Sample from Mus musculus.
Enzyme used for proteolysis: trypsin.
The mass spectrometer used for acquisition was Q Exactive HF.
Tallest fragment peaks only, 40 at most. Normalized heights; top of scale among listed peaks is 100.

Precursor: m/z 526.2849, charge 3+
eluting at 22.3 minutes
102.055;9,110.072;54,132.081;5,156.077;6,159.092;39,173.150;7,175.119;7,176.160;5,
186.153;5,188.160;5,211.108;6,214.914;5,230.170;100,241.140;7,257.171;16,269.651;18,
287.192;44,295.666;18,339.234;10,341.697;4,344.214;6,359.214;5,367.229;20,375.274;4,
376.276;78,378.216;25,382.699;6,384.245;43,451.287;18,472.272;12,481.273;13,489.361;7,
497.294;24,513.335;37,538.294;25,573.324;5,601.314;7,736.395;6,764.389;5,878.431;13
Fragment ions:
m/z 376.28: y_1 +K[TMT6plex]
m/z 513.34: y_2 +H
m/z 257.17: y_2²⁺
m/z 367.23: b_1 +[TMT6plex]-H
m/z 481.27: b_2 +N
m/z 241.14: b_2²⁺
m/z 538.29: b_3 +G
m/z 269.65: b_3²⁺
m/z 764.39: b_5 +PE
m/z 382.70: b_5²⁺
m/z 878.43: b_6 +N
m/z 341.70: y_3-NH3²⁺
m/z 339.23: a_1
m/z 736.40: a_5
m/z 102.06: E immonium
m/z 110.07: H immonium
m/z 159.09: W immonium
m/z 230.17: cleaved tag
Assignment: [TMT6plex]-HNGPENWHK[TMT6plex]
Chance of being right: 99%
Modifications: a TMT 6/10/11-plex tag on the N-terminus and a TMT 6/10/11-plex tag on K9 | Intensity explained: 63% | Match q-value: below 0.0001 | Order taken from the database: P4-E5